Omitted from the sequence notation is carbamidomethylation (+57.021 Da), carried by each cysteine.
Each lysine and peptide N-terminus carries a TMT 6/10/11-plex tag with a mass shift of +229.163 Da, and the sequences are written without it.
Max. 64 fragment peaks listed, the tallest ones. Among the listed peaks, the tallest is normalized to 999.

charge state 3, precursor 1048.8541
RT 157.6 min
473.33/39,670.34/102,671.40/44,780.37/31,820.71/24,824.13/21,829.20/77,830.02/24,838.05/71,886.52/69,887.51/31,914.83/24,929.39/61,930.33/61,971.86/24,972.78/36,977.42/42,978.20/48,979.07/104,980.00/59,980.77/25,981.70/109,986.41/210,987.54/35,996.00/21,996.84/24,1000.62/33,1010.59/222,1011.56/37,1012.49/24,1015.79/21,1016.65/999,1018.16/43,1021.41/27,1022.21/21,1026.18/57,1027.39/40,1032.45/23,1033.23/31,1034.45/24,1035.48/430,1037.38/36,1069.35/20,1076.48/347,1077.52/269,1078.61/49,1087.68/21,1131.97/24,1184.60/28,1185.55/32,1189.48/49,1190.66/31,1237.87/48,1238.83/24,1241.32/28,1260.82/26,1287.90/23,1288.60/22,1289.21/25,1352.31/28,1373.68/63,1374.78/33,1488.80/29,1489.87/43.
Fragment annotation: b3-H3PO4 473.33, y6 670.34, y6 iso1 671.40, b12++ 886.52, b14-H3PO4++ 929.39, b15-H3PO4++ 986.41, precursor-H3PO4+++ 1016.65, b15++ 1035.48, y10 1076.48, y10 iso1 1077.52, b9 1184.60, y13 1373.68, y14 1488.80
Peptide candidates:
* S[Phospho]SSTGNLLDKDDLALPPPDYGTSSR	0.35
* SSS[Phospho]TGNLLDKDDLALPPPDYGTSSR	0.30
* SS[Phospho]STGNLLDKDDLALPPPDYGTSSR	0.25
* SSST[Phospho]GNLLDKDDLALPPPDYGTSSR	0.10
The peaks do not settle the modification site.
Source protein: BAR/IMD domain-containing adapter protein 2 (Baiap2, Q8BKX1)
Residues: 453-477
Species: Mus musculus

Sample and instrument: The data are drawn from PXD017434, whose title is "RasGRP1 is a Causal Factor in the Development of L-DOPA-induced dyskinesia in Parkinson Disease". The sample originates from Mus musculus. Recorded for this sample: material: striatum; treatment: L-DOPA; extract: phosphopeptide enrichment (Fe-NTA). The digest was prepared with trypsin. Setup: Orbitrap Fusion, CID. The fragment scans are low resolution (about ±0.5 m/z).